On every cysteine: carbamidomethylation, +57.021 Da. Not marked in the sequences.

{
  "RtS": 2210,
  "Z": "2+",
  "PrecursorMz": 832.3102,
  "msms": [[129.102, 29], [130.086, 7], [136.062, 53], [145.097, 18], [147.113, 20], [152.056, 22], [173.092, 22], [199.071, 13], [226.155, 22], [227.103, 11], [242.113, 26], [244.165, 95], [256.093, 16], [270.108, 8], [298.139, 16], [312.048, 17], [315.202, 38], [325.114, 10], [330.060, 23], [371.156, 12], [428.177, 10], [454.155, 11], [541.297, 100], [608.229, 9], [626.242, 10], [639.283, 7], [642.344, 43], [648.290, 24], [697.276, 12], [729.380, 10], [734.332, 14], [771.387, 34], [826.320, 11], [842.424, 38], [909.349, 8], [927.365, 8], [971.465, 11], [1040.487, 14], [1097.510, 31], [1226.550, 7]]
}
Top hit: TAS(ph)EGS(ph)EAETPEAPK
Certainty: 99%
Modified residues: phosphorylation on S3 and phosphorylation on S6 | Elemental formula: C61H100N16O34P2 | Theoretical neutral mass: 1662.6063 Da | Error: -0.3 ppm | Species: Mus musculus
Labelled peaks: y1-H2O 129.102, y1-NH3 130.086, a2 145.097, y1 147.113, b2 173.092, y2-H2O 226.155, int(PE) 227.103, b3-H3PO4 242.113, y2 244.165, int(PEA) 298.139, y3 315.202, b4-H3PO4 371.156, b5-H3PO4 428.177, y5 541.297, y6 642.344, y13-H3PO4^2+ 697.276, y7 771.387, y8 842.424, y9 971.465, y10-H3PO4 1040.487, y11-H3PO4 1097.510, y12-H3PO4 1226.550

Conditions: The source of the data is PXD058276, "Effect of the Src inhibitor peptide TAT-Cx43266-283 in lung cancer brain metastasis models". Biological source: Mus musculus. Experimental condition: extract: phosphopeptides (titanium dioxide enrichment). Digested with trypsin. Measurements were performed with Q Exactive as the instrument.